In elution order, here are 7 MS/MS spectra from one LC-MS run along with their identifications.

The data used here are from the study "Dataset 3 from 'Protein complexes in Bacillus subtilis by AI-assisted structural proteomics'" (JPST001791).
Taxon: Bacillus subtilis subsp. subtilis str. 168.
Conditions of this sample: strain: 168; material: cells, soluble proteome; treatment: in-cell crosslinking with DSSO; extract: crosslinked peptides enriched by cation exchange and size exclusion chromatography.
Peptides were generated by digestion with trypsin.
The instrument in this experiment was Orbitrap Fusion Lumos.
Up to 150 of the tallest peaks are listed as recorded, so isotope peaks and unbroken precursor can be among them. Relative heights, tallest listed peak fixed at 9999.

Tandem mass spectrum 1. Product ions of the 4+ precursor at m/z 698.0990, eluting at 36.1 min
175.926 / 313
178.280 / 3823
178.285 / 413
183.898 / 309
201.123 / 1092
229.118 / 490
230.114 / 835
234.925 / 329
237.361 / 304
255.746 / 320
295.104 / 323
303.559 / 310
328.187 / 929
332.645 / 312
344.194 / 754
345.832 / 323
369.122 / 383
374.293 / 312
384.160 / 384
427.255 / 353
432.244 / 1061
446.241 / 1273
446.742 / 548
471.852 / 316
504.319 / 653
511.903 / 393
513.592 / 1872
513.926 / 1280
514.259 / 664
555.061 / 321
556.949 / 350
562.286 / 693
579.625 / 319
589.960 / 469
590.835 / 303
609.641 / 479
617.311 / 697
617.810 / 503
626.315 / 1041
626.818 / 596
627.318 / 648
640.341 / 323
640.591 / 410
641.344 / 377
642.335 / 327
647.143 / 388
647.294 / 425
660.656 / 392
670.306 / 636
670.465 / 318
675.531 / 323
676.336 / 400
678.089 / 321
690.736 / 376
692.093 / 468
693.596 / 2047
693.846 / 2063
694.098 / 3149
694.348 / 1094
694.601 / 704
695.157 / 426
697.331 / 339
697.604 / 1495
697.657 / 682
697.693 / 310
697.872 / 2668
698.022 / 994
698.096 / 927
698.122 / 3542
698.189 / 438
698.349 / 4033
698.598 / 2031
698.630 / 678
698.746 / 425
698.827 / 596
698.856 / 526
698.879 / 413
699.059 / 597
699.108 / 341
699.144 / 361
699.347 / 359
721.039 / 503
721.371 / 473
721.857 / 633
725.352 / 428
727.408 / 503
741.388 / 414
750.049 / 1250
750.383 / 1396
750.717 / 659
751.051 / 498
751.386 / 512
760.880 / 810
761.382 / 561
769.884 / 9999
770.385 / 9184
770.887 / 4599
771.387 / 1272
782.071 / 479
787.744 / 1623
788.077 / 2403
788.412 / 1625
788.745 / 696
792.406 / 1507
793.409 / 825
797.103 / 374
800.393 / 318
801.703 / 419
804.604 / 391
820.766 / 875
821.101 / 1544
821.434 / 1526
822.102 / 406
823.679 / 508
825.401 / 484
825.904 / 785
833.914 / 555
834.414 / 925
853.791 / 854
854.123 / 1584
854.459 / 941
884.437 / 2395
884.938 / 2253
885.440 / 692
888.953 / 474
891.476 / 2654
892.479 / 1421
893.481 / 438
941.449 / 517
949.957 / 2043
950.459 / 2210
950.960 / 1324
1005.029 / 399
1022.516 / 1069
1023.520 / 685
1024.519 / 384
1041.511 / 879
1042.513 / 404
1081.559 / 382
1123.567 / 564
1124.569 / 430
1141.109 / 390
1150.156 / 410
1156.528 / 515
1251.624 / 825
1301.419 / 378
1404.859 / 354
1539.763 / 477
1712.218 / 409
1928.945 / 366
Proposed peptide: KVYIC[+71.0371]NVMTQPGETLHYTAADHVK (0.90)
Source protein: Gluconeogenesis factor (mgfK, O06974)
Explained peaks: y6 640.341, y7 741.388, y9 1041.511, y14²⁺ 769.884, y14³⁺ 513.592, y15²⁺ 833.914, y16²⁺ 884.437, y16³⁺ 589.960, y17²⁺ 949.957, y21³⁺ 800.393, b4 504.319, b6 792.406, b7 891.476, b7²⁺ 446.241, b8 1022.516, b9 1123.567, b9²⁺ 562.286, b10 1251.624, b10²⁺ 626.315, y14-H2O²⁺ 760.880, y15-NH3²⁺ 825.401, y17-NH3²⁺ 941.449, b10-H2O²⁺ 617.311, parent-H2O⁴⁺ 693.596, parent-NH3⁴⁺ 693.846, parent⁴⁺ 698.096, internal-TQ 230.114, b7²⁺ isotope 446.742, y14³⁺ isotope 513.926, y14³⁺ 2nd isotope 514.259, b10-H2O²⁺ isotope 617.810, b10²⁺ isotope 626.818, b10²⁺ 2nd isotope 627.318, parent-NH3⁴⁺ isotope 694.098, parent-NH3⁴⁺ 2nd isotope 694.348, parent-NH3⁴⁺ 3rd isotope 694.601, y14-H2O²⁺ isotope 761.382, y14²⁺ isotope 770.385, y14²⁺ 2nd isotope 770.887, y14²⁺ 3rd isotope 771.387, b6 isotope 793.409, y15-NH3²⁺ isotope 825.904, y15²⁺ isotope 834.414, y16²⁺ isotope 884.938, y16²⁺ 2nd isotope 885.440, b7 isotope 892.479, b7 2nd isotope 893.481, y17²⁺ isotope 950.459, y17²⁺ 2nd isotope 950.960, b8 isotope 1023.520, b8 2nd isotope 1024.519, y9 isotope 1042.513, b9 isotope 1124.569

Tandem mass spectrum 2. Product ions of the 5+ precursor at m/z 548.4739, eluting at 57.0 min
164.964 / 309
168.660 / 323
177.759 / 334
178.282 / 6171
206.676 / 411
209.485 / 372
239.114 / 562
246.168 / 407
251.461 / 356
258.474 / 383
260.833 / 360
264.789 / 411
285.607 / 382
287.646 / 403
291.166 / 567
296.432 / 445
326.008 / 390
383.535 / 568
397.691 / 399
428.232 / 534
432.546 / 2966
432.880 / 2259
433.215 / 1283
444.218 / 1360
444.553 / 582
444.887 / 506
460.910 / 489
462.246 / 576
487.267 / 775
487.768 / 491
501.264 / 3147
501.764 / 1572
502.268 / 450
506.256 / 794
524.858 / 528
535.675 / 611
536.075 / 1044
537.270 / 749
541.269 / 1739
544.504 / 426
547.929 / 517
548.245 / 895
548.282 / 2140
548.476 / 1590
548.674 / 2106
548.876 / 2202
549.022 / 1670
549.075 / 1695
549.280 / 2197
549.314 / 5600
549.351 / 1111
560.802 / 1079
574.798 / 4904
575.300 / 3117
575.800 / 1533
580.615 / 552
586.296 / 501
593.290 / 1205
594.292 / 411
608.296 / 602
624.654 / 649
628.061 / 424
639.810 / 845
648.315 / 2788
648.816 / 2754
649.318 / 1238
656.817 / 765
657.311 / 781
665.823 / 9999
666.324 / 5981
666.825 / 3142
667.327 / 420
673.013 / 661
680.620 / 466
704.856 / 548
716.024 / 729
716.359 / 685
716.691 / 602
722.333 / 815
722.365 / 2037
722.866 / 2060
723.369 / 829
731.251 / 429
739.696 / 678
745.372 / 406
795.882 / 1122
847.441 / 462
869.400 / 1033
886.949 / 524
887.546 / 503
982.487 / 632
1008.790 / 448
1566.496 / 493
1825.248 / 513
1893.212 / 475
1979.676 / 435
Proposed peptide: HTKPGGYLFFM[+15.9949]IPNHLFESSQSGK (0.90)
PTMs: oxidation on M11 | Formula: C126H184N32O35S | Theoretical neutral mass: 2737.3323 Da | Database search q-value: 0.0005 | Source protein: Uncharacterized protein YtxK (ytxK, P37876)
Explained peaks: y3 291.166, y5 506.256, y6 593.290, y7 722.333, y8 869.400, y9 982.487, y12²⁺ 665.823, y12³⁺ 444.218, y13²⁺ 722.365, y14²⁺ 795.882, b2 239.114, b9²⁺ 501.264, b10²⁺ 574.798, b10³⁺ 383.535, b11²⁺ 648.315, b11³⁺ 432.546, b12²⁺ 704.856, b15³⁺ 586.296, b17³⁺ 673.013, b18³⁺ 716.024, y11-H2O²⁺ 608.296, y12-H2O²⁺ 656.817, y12-NH3²⁺ 657.311, parent-CH4SO⁵⁺ 535.675, parent⁵⁺ 548.476, internal-IPNH 462.246, b11³⁺ isotope 432.880, b11³⁺ 2nd isotope 433.215, y12³⁺ isotope 444.553, y12³⁺ 2nd isotope 444.887, b9²⁺ isotope 501.764, b9²⁺ 2nd isotope 502.268, parent⁵⁺ isotope 548.674, parent⁵⁺ 2nd isotope 548.876, parent⁵⁺ 3rd isotope 549.075, b10²⁺ isotope 575.300, b10²⁺ 2nd isotope 575.800, y6 isotope 594.292, b11²⁺ isotope 648.816, b11²⁺ 2nd isotope 649.318, y12²⁺ isotope 666.324, y12²⁺ 2nd isotope 666.825, y12²⁺ 3rd isotope 667.327, b18³⁺ isotope 716.359, b18³⁺ 2nd isotope 716.691, y13²⁺ isotope 722.866, y13²⁺ 2nd isotope 723.369

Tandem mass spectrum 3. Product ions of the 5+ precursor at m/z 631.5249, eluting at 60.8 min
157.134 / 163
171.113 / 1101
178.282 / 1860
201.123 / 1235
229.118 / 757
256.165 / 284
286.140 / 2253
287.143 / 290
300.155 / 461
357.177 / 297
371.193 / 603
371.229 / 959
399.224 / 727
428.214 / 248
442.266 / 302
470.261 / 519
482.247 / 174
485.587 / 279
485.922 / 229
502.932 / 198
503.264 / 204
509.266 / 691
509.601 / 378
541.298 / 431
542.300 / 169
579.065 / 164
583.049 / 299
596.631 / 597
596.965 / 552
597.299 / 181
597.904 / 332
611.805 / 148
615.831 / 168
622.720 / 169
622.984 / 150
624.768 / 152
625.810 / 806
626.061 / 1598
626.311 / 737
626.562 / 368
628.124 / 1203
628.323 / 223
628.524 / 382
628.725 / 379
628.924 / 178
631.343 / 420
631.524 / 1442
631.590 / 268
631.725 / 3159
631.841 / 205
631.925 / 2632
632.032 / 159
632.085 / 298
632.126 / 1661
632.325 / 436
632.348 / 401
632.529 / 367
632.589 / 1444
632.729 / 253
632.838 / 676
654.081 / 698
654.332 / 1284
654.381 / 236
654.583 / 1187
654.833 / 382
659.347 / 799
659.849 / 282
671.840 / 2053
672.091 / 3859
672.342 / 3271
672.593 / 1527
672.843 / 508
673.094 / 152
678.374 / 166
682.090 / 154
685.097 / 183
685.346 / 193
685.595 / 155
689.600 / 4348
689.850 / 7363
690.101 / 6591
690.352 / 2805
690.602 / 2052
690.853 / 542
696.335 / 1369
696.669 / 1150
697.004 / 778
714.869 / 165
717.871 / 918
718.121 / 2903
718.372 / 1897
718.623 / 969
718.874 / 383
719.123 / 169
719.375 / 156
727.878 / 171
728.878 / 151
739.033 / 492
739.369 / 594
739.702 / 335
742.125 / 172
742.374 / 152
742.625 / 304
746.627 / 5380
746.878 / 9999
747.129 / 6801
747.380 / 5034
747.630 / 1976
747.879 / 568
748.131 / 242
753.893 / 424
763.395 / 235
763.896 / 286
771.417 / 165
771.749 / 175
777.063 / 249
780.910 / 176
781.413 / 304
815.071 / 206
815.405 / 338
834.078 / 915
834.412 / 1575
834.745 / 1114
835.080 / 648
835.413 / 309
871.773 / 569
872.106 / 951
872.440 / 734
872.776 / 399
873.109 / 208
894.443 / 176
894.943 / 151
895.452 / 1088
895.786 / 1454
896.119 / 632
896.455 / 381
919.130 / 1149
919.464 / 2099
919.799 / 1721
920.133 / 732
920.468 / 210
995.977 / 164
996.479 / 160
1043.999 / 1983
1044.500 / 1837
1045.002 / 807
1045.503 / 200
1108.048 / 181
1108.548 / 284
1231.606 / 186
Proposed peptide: GLDIAALGDIKPSDFDAHSSLIQNETNRR (0.99)
PTMs: none | Formula: C134H217N41O47 | Theoretical neutral mass: 3152.5851 Da | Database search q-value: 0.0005 | Source protein: Galactokinase (galK, P39574)
Explained peaks: y10²⁺ 615.831, y11²⁺ 659.347, y12²⁺ 727.878, y12³⁺ 485.587, y13²⁺ 763.395, y13³⁺ 509.266, y15²⁺ 894.443, y15³⁺ 596.631, y18²⁺ 1043.999, y18³⁺ 696.335, y19²⁺ 1108.048, y19³⁺ 739.033, y21³⁺ 815.071, y22³⁺ 834.078, y23³⁺ 871.773, y24³⁺ 895.452, y25³⁺ 919.130, b2 171.113, b3 286.140, b4 399.224, b5 470.261, b6 541.298, b7 654.381, b24-NH3²⁺ 1231.606, a4 371.229, a5 442.266, parent-NH3⁵⁺ 628.124, parent⁵⁺ 631.524, b3 isotope 287.143, y12³⁺ isotope 485.922, y13³⁺ isotope 509.601, b6 isotope 542.300, y15³⁺ isotope 596.965, y15³⁺ 2nd isotope 597.299, parent-NH3⁵⁺ isotope 628.323, parent-NH3⁵⁺ 2nd isotope 628.524, parent-NH3⁵⁺ 3rd isotope 628.725, parent⁵⁺ isotope 631.725, parent⁵⁺ 2nd isotope 631.925, parent⁵⁺ 3rd isotope 632.126, y11²⁺ isotope 659.849, y18³⁺ isotope 696.669, y18³⁺ 2nd isotope 697.004, y19³⁺ isotope 739.369, y19³⁺ 2nd isotope 739.702, y13²⁺ isotope 763.896, y21³⁺ isotope 815.405, y22³⁺ isotope 834.412, y22³⁺ 2nd isotope 834.745, y22³⁺ 3rd isotope 835.080, y23³⁺ isotope 872.106, y23³⁺ 2nd isotope 872.440, y23³⁺ 3rd isotope 872.776, y15²⁺ isotope 894.943, y24³⁺ isotope 895.786, y24³⁺ 2nd isotope 896.119, y24³⁺ 3rd isotope 896.455, y25³⁺ isotope 919.464, y25³⁺ 2nd isotope 919.799, y25³⁺ 3rd isotope 920.133, y18²⁺ isotope 1044.500, y18²⁺ 2nd isotope 1045.002, y18²⁺ 3rd isotope 1045.503, y19²⁺ isotope 1108.548

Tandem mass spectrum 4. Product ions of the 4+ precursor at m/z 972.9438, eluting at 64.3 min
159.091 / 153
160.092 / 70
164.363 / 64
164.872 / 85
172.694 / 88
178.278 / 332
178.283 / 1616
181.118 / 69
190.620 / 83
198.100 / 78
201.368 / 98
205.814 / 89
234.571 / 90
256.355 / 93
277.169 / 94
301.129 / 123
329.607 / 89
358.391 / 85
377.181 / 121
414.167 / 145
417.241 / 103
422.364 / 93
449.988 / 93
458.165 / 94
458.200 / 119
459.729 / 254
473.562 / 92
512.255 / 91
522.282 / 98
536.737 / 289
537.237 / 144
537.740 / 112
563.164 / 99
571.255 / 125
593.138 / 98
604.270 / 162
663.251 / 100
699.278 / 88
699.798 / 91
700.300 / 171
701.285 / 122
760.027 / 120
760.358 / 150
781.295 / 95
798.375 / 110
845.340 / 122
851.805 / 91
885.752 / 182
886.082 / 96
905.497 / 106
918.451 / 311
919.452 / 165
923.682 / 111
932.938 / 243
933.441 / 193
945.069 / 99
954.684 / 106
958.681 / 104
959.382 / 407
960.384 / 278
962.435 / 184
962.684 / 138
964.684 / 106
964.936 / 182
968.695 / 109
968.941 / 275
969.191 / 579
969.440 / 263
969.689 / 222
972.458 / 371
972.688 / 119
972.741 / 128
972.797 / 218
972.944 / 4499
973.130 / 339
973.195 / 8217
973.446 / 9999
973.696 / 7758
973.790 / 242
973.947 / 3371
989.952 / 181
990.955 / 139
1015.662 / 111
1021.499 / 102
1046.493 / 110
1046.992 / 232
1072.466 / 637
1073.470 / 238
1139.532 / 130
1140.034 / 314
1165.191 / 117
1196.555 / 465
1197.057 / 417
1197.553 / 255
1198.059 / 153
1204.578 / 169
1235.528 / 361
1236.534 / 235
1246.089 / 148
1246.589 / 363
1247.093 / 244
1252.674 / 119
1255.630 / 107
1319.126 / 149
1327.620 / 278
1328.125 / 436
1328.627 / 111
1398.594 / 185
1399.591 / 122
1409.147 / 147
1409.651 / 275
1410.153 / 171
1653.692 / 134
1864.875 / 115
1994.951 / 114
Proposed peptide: REGDNESGNLYYVNWLDWKDETGQTPHLC[+71.0371]YSK (0.90)
Source protein: Uncharacterized protein YjcN (yjcN, O31636)
Explained peaks: y4 571.255, y7 918.451, y7²⁺ 459.729, y10 1204.578, y16²⁺ 989.952, y17²⁺ 1046.493, y18²⁺ 1139.532, y18³⁺ 760.027, y19²⁺ 1196.555, y20²⁺ 1246.089, y21²⁺ 1327.620, y22²⁺ 1409.147, b4 458.200, b6 701.285, b8 845.340, b9 959.382, b10 1072.466, b10²⁺ 536.737, b11 1235.528, b12 1398.594, b12²⁺ 699.798, b8-H2O²⁺ 414.167, parent-NH3⁴⁺ 968.695, parent⁴⁺ 972.944, internal-YVN 377.181, Imm-W 159.091, b10²⁺ isotope 537.237, b10²⁺ 2nd isotope 537.740, y18³⁺ isotope 760.358, y7 isotope 919.452, b9 isotope 960.384, parent-NH3⁴⁺ isotope 968.941, parent-NH3⁴⁺ 2nd isotope 969.191, parent-NH3⁴⁺ 3rd isotope 969.440, parent⁴⁺ isotope 973.195, parent⁴⁺ 2nd isotope 973.446, parent⁴⁺ 3rd isotope 973.696, y17²⁺ isotope 1046.992, b10 isotope 1073.470, y18²⁺ isotope 1140.034, y19²⁺ isotope 1197.057, y19²⁺ 2nd isotope 1197.553, y19²⁺ 3rd isotope 1198.059, b11 isotope 1236.534, y20²⁺ isotope 1246.589, y20²⁺ 2nd isotope 1247.093, y21²⁺ isotope 1328.125, y21²⁺ 2nd isotope 1328.627, b12 isotope 1399.591, y22²⁺ isotope 1409.651, y22²⁺ 2nd isotope 1410.153

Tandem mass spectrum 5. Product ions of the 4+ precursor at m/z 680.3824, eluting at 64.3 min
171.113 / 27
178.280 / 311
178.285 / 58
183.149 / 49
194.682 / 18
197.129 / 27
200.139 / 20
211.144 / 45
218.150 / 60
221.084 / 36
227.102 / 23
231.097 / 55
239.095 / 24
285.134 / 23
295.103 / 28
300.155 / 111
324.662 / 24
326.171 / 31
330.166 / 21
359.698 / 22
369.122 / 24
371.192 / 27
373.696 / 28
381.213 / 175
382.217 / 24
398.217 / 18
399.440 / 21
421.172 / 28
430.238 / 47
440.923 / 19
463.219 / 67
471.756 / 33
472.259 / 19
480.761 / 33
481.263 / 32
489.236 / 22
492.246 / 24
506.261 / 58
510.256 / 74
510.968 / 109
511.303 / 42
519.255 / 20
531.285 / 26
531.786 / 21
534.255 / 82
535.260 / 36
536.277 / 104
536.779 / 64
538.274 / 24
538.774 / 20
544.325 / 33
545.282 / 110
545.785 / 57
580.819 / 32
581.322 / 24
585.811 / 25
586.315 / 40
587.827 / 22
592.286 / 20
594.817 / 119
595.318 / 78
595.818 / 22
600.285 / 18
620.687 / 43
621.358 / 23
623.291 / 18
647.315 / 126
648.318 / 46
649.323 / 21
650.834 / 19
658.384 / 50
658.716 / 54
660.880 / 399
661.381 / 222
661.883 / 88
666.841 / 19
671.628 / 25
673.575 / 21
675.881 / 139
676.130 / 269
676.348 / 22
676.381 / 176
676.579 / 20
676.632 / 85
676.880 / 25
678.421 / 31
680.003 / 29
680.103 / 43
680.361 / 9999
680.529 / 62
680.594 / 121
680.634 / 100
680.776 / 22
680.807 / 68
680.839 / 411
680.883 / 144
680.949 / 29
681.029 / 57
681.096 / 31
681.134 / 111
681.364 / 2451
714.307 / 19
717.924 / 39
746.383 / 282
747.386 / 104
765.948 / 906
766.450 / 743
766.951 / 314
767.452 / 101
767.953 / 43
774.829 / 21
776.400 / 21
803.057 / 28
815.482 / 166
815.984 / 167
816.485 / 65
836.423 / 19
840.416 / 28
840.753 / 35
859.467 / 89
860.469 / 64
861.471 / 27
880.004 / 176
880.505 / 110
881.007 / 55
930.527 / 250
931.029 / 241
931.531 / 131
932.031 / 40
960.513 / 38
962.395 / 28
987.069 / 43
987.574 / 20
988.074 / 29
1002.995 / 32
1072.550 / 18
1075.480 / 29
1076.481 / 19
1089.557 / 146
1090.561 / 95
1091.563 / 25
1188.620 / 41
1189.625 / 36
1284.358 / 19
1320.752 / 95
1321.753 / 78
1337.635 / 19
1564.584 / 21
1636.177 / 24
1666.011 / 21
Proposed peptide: KDGAFGAVLTEVPIPEIDKHEVLIK (0.90)
PTMs: none | Formula: C125H204N30O37 | Theoretical neutral mass: 2717.5004 Da | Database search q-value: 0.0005 | Source protein: L-threonine 3-dehydrogenase (tdh, O31776)
Explained peaks: y11 1320.752, y11²⁺ 660.880, y11³⁺ 440.923, y13²⁺ 765.948, y13³⁺ 510.968, y14²⁺ 815.482, y15²⁺ 880.004, y16²⁺ 930.527, y16³⁺ 620.687, y17²⁺ 987.069, y17³⁺ 658.384, b5 519.255, b7 647.315, b8 746.383, b8²⁺ 373.696, b9 859.467, b9²⁺ 430.238, b10 960.513, b10²⁺ 480.761, b11 1089.557, b11²⁺ 545.282, b12 1188.620, b12²⁺ 594.817, b2-NH3 227.102, b10-H2O²⁺ 471.756, b11-H2O²⁺ 536.277, b12-H2O²⁺ 585.811, parent-H2O⁴⁺ 675.881, parent-NH3⁴⁺ 676.130, internal-AV 171.113, internal-PI-CO 183.149, internal-VP 197.129, internal-PI 211.144, internal-TE 231.097, internal-EVP 326.171, internal-TEV 330.166, b10-H2O²⁺ isotope 472.259, b10²⁺ isotope 481.263, y13³⁺ isotope 511.303, b11-H2O²⁺ isotope 536.779, b11²⁺ isotope 545.785, b12²⁺ isotope 595.318, b12²⁺ 2nd isotope 595.818, b7 isotope 648.318, b7 2nd isotope 649.323, y17³⁺ isotope 658.716, y11²⁺ isotope 661.381, y11²⁺ 2nd isotope 661.883, parent-NH3⁴⁺ isotope 676.381, parent-NH3⁴⁺ 2nd isotope 676.632, parent-NH3⁴⁺ 3rd isotope 676.880, b8 isotope 747.386, y13²⁺ isotope 766.450, y13²⁺ 2nd isotope 766.951, y13²⁺ 3rd isotope 767.452, y14²⁺ isotope 815.984, y14²⁺ 2nd isotope 816.485, b9 isotope 860.469, b9 2nd isotope 861.471, y15²⁺ isotope 880.505, y15²⁺ 2nd isotope 881.007, y16²⁺ isotope 931.029, y16²⁺ 2nd isotope 931.531, y16²⁺ 3rd isotope 932.031, y17²⁺ isotope 987.574, y17²⁺ 2nd isotope 988.074, b11 isotope 1090.561, b11 2nd isotope 1091.563, b12 isotope 1189.625, y11 isotope 1321.753

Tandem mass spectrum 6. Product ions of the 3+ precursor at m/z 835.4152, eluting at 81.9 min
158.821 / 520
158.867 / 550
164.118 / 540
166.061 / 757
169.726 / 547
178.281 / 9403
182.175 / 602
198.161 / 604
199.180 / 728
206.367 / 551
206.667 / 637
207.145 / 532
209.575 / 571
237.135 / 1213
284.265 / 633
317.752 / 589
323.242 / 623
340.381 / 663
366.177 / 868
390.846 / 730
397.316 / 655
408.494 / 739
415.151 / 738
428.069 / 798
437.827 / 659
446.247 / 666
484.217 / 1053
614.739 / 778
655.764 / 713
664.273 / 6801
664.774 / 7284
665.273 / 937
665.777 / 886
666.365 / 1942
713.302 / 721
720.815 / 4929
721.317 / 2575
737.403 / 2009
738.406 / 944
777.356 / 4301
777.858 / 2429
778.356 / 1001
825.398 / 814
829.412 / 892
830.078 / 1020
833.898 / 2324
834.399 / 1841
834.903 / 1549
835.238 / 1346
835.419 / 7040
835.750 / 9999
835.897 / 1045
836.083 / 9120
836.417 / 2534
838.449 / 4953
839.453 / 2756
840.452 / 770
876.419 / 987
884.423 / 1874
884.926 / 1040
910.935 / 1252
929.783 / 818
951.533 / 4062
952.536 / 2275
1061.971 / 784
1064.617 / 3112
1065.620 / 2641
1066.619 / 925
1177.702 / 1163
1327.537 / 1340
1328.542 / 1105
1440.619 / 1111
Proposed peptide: VHEAYHTEMNDILLTAFGLAMK (0.90)
PTMs: none | Formula: C112H174N28O33S2 | Theoretical neutral mass: 2503.2240 Da | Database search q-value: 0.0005 | Source protein: Surfactin synthase subunit 1 (srfAA, P27206)
Explained peaks: y6 666.365, y7 737.403, y8 838.449, y9 951.533, y10 1064.617, y11 1177.702, b2 237.135, b3 366.177, b8²⁺ 484.217, b11 1327.537, b11²⁺ 664.273, b12 1440.619, b12²⁺ 720.815, b13²⁺ 777.356, b15²⁺ 884.423, b11-NH3²⁺ 655.764, b16-H2O²⁺ 910.935, parent-H2O³⁺ 829.412, parent³⁺ 835.419, b11²⁺ isotope 664.774, b11²⁺ 2nd isotope 665.273, b11²⁺ 3rd isotope 665.777, b12²⁺ isotope 721.317, y7 isotope 738.406, b13²⁺ isotope 777.858, b13²⁺ 2nd isotope 778.356, parent³⁺ isotope 835.750, parent³⁺ 2nd isotope 836.083, parent³⁺ 3rd isotope 836.417, y8 isotope 839.453, y8 2nd isotope 840.452, b15²⁺ isotope 884.926, y9 isotope 952.536, y10 isotope 1065.620, y10 2nd isotope 1066.619, b11 isotope 1328.542

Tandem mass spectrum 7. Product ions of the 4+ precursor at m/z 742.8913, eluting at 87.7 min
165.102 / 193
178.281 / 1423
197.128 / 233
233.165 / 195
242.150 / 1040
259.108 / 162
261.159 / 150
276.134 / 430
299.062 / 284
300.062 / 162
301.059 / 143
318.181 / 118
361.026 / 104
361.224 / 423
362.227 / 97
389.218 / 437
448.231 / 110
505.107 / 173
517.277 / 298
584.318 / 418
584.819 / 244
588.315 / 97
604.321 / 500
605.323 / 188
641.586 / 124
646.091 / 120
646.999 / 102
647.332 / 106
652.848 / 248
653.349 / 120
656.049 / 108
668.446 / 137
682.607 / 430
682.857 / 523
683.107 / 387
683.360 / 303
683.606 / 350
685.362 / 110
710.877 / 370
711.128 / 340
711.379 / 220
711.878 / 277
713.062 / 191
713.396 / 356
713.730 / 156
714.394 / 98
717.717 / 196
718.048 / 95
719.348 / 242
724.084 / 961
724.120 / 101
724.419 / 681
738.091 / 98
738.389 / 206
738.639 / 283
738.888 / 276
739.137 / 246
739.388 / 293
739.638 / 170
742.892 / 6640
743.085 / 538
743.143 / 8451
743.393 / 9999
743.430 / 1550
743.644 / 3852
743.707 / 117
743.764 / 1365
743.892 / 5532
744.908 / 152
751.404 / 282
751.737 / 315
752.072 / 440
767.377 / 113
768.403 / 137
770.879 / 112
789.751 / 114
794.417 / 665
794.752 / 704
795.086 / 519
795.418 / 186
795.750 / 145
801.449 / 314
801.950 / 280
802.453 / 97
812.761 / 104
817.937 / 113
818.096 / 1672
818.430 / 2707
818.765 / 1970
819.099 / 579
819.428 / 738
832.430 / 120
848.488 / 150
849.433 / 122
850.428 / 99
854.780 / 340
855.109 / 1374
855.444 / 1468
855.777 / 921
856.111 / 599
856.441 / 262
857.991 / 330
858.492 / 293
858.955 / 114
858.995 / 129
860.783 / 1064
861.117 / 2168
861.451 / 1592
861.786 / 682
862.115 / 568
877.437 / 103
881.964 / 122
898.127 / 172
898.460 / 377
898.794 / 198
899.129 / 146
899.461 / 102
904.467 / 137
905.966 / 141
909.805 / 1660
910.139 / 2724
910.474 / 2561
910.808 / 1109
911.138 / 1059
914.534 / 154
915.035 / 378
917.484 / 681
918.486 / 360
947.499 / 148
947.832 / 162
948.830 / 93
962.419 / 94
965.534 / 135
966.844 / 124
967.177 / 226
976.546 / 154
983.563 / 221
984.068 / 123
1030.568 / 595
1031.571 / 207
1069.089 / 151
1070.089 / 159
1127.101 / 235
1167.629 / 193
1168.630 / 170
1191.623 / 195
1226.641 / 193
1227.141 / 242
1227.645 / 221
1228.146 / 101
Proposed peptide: AGLFQAEDGDHLLLAIHHLVVDGVSWR (0.99)
PTMs: none | Formula: C135H206N38O38 | Theoretical neutral mass: 2967.5355 Da | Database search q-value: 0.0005 | Source protein: Surfactin synthase subunit 1 (srfAA, P27206)
Explained peaks: y3 448.231, y5 604.321, y6 719.348, y8 917.484, y9 1030.568, y10 1167.629, y10²⁺ 584.318, y11²⁺ 652.848, y13²⁺ 744.908, y14²⁺ 801.449, y15²⁺ 857.991, y16²⁺ 914.534, y19²⁺ 1069.089, y19³⁺ 713.062, y20³⁺ 751.404, y21³⁺ 794.417, y22²⁺ 1226.641, y22³⁺ 818.096, y23³⁺ 860.783, y24³⁺ 909.805, y24⁴⁺ 682.607, y25³⁺ 947.499, y25⁴⁺ 710.877, b3 242.150, b4 389.218, b5 517.277, b6 588.315, b18³⁺ 646.999, b20³⁺ 717.717, a4 361.224, parent-H2O⁴⁺ 738.389, parent-NH3⁴⁺ 738.639, parent⁴⁺ 742.892, internal-LF-CO 233.165, internal-LF 261.159, internal-FQ 276.134, internal-GLF 318.181, a4 isotope 362.227, y10²⁺ isotope 584.819, y5 isotope 605.323, b18³⁺ isotope 647.332, y11²⁺ isotope 653.349, y24⁴⁺ isotope 682.857, y24⁴⁺ 2nd isotope 683.107, y24⁴⁺ 3rd isotope 683.360, y25⁴⁺ isotope 711.128, y25⁴⁺ 2nd isotope 711.379, y19³⁺ isotope 713.396, y19³⁺ 2nd isotope 713.730, b20³⁺ isotope 718.048, parent-NH3⁴⁺ isotope 738.888, parent-NH3⁴⁺ 2nd isotope 739.137, parent-NH3⁴⁺ 3rd isotope 739.388, parent⁴⁺ isotope 743.143, parent⁴⁺ 2nd isotope 743.393, parent⁴⁺ 3rd isotope 743.644, y20³⁺ isotope 751.737, y20³⁺ 2nd isotope 752.072, y21³⁺ isotope 794.752, y21³⁺ 2nd isotope 795.086, y21³⁺ 3rd isotope 795.418, y14²⁺ isotope 801.950, y14²⁺ 2nd isotope 802.453, y22³⁺ isotope 818.430, y22³⁺ 2nd isotope 818.765, y22³⁺ 3rd isotope 819.099, y15²⁺ isotope 858.492, y15²⁺ 2nd isotope 858.995, y23³⁺ isotope 861.117, y23³⁺ 2nd isotope 861.451, y23³⁺ 3rd isotope 861.786, y24³⁺ isotope 910.139, y24³⁺ 2nd isotope 910.474, y24³⁺ 3rd isotope 910.808, y8 isotope 918.486, y25³⁺ isotope 947.832, y9 isotope 1031.571, y10 isotope 1168.630, y22²⁺ isotope 1227.141, y22²⁺ 2nd isotope 1227.645, y22²⁺ 3rd isotope 1228.146